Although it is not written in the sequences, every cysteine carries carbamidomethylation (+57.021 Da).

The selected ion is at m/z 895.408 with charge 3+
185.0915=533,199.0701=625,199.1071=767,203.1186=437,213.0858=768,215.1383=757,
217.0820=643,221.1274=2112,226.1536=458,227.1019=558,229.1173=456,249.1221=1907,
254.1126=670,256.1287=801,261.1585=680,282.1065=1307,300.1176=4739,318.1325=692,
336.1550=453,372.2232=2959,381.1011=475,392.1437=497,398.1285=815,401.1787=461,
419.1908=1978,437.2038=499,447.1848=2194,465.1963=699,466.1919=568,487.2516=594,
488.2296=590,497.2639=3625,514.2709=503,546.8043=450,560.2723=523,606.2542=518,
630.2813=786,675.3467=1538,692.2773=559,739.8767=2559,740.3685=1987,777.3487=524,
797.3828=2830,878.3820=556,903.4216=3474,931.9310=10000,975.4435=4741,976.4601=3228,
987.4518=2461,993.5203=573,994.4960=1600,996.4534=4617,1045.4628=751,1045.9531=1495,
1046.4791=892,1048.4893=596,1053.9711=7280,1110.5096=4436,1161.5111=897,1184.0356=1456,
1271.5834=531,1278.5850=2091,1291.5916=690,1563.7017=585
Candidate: ESTFLDEGPDDEQEVPPREHTTR [0.99]
Mods: none; Elemental formula: C112H170N32O45; Theoretical neutral mass: 2683.1998 Da; Share of listed intensity explained: 61%; Bonds covered: 13 of 22; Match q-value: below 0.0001; Precursor neutral mass: 2683.202 Da; Order not shown by the fragments: E1-S2, P9-D10, Q13-E14, P16-E19, H20-R23
Matched peaks: PD-CO internal (185.09) | b2-H2O (199.07) | PD internal (213.09) | b2 (217.08) | LD internal (229.12) | y4-NH3++ (249.12) | FL internal (261.16) | b3-H2O (300.12) | b3 (318.13) | STF internal (336.16) | a4 (437.20) | b4-H2O (447.18) | b4 (465.20) | y8++ (497.26) | y4 (514.27) | y9++ (546.80) | b5-H2O (560.27) | y11++ (675.35) | y12++ (739.88) | y13++ (797.38) | y15++ (903.42) | y16++ (931.93) | y17-H2O++ (987.45) | y8 (993.52) | y17++ (996.45) | y18-NH3++ (1045.46) | y18++ (1053.97) | y19++ (1110.51) | y20++ (1184.04)

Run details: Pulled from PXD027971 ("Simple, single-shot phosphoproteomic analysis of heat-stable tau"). Species listed for the study: Macaca mulatta and Rattus norvegicus. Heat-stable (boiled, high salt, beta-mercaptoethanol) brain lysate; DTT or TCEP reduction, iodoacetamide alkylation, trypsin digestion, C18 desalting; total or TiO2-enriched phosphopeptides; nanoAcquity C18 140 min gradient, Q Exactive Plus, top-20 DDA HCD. Sample details: material: dorsolateral prefrontal cortex; time: 28.6 years of age; age group: aged; extract: heat-stable fraction, total lysate (unenriched). Proteolytic enzyme: trypsin.